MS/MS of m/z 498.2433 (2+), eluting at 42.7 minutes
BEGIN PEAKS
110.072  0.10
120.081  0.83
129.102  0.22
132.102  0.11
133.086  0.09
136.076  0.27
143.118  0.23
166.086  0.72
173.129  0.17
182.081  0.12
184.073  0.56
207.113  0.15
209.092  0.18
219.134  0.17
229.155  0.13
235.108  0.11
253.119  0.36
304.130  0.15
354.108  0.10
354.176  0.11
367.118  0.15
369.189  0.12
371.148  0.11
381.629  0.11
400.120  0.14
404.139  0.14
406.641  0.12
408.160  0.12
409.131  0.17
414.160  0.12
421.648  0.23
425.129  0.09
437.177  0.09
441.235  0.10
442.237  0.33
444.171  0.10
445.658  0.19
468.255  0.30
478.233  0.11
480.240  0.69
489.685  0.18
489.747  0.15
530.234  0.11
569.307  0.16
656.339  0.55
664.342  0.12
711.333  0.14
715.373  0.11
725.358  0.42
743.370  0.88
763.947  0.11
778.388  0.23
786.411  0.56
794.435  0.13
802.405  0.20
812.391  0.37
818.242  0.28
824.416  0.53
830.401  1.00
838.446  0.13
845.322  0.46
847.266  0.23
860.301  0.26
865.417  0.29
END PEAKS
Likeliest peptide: RPDVTSSSF
P(correct): 0.99
Also possible: none
Elemental formula: C42H66N12O16 | Calculated monoisotopic mass: 994.4720 Da | Share of listed intensity explained: 38% | Bond coverage: 6 of 8 | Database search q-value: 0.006 | Precursor neutral mass: 994.472 Da | Order not fixed by the main ion series: R1-D3
Annotation:
BEGIN PEAKS
110.072  0.10 <n/a>
120.081  0.83 <immonium F>
129.102  0.22 <n/a>
132.102  0.11 <n/a>
133.086  0.09 <n/a>
136.076  0.27 <n/a>
143.118  0.23 <n/a>
166.086  0.72 <y1>
173.129  0.17 <n/a>
182.081  0.12 <n/a>
184.073  0.56 <n/a>
207.113  0.15 <n/a>
209.092  0.18 <n/a>
219.134  0.17 <n/a>
229.155  0.13 <n/a>
235.108  0.11 <y2-H2O>
253.119  0.36 <y2>
304.130  0.15 <n/a>
354.108  0.10 <n/a>
354.176  0.11 <n/a>
367.118  0.15 <n/a>
369.189  0.12 <b3>
371.148  0.11 <n/a>
381.629  0.11 <n/a>
400.120  0.14 <n/a>
404.139  0.14 <n/a>
406.641  0.12 <n/a>
408.160  0.12 <n/a>
409.131  0.17 <n/a>
414.160  0.12 <n/a>
421.648  0.23 <n/a>
425.129  0.09 <n/a>
437.177  0.09 <n/a>
441.235  0.10 <n/a>
442.237  0.33 <n/a>
444.171  0.10 <n/a>
445.658  0.19 <n/a>
468.255  0.30 <b4>
478.233  0.11 <n/a>
480.240  0.69 <n/a>
489.685  0.18 <n/a>
489.747  0.15 <n/a>
530.234  0.11 <n/a>
569.307  0.16 <b5>
656.339  0.55 <b6>
664.342  0.12 <n/a>
711.333  0.14 <n/a>
715.373  0.11 <a7>
725.358  0.42 <b7-H2O>
743.370  0.88 <b7>
763.947  0.11 <n/a>
778.388  0.23 <n/a>
786.411  0.56 <n/a>
794.435  0.13 <n/a>
802.405  0.20 <a8>
812.391  0.37 <b8-H2O>
818.242  0.28 <n/a>
824.416  0.53 <n/a>
830.401  1.00 <b8>
838.446  0.13 <n/a>
845.322  0.46 <n/a>
847.266  0.23 <n/a>
860.301  0.26 <n/a>
865.417  0.29 <n/a>
END PEAKS
Likely interfering peptide: SAYRSVNSL (2+), giving y1 132.102, y2 219.134, b6 664.342, b7 778.388, y7 838.446, b8 865.417

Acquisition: The sample analysed here came from Homo sapiens. Experimental condition: material: primary tumor tissue (colon); clinical group: mucinous adenocarcinoma; extract: HLA class I peptides (W6/32 immunoprecipitation). Digestion protocol: none (no protease). Measurements were performed with Orbitrap Ascend as the instrument.